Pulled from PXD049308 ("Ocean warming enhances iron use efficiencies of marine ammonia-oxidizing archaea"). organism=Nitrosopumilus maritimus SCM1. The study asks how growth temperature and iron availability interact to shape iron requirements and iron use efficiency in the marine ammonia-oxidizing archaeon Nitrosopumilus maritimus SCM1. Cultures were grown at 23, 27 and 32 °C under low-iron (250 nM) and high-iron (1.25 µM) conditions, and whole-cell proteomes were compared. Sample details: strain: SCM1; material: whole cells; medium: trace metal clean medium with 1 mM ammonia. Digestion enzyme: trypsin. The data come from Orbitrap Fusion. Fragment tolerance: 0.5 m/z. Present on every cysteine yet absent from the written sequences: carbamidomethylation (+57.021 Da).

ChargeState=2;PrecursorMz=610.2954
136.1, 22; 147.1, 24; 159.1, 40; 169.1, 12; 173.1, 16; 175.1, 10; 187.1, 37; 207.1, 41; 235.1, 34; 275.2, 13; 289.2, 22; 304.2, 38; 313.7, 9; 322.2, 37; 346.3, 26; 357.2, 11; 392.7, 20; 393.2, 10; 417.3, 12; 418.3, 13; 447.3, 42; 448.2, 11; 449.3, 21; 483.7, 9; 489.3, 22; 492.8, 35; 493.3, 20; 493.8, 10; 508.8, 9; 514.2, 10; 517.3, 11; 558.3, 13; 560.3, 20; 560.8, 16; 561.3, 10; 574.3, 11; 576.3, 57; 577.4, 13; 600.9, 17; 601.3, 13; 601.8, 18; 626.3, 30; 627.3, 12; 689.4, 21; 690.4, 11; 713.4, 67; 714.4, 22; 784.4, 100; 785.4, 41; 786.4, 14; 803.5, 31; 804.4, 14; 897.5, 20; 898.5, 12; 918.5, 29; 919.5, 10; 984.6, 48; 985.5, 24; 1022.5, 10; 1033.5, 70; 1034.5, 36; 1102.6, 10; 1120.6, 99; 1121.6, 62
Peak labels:
ion	m/z
y1 +K	147.1
y2 +Q	275.2
y3 +A	346.3
y4 +T	447.3
y5 +E	576.3
y6 +L	689.4
y7 +N	803.5
y8 +D	918.5
y9 +D	1033.5
y9(2+)	517.3
y10 +S	1120.6
y10(2+)	560.8
b2 +VS	187.1
b4 +DD	417.3
y5-18	558.3
b2-18	169.1
b5-17	514.2
b6-18	626.3
a2	159.1
prec-18(2+)	601.3
y4+i	448.2
y5+i	577.4
y6+i	690.4
y7+i	804.4
y8+i	919.5
y9+i	1034.5
y10+i	1121.6
Leading candidate: VSDDNLETAQK
How sure: 99%
Modifications: none; Molecular formula: C49H82N14O22; Monoisotopic mass: 1218.5728 Da; Backbone bonds with an ion: 10 of 10; Source protein: Endoribonuclease L-PSP (Nmar_1092, A9A4L0); Protein positions: 52-62; Measured neutral mass: 1218.576 Da